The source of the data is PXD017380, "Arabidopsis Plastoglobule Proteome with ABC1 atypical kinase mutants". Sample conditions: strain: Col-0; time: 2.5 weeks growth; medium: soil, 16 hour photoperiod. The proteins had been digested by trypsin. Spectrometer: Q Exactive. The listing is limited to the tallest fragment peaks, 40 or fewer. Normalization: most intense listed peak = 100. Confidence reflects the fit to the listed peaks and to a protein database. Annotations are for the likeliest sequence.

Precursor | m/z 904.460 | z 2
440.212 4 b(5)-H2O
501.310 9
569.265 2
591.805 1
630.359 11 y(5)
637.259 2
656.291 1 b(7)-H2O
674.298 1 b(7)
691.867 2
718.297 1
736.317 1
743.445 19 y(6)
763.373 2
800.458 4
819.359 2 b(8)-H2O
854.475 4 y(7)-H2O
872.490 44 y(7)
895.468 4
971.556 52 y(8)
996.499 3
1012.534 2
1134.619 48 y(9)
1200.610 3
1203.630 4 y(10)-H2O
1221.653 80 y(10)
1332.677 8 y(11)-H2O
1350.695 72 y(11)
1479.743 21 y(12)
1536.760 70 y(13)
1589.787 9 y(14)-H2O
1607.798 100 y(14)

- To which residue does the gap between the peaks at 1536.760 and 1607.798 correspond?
  The distance between the peaks is 71.038, which fits the residue mass of alanine (A), 71.037.

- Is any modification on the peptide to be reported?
  No reportable modification.

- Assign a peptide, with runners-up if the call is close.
  TVAGEESYVELENVIR, 0.99

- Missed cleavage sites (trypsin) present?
  Count: 0.

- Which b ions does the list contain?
  b7.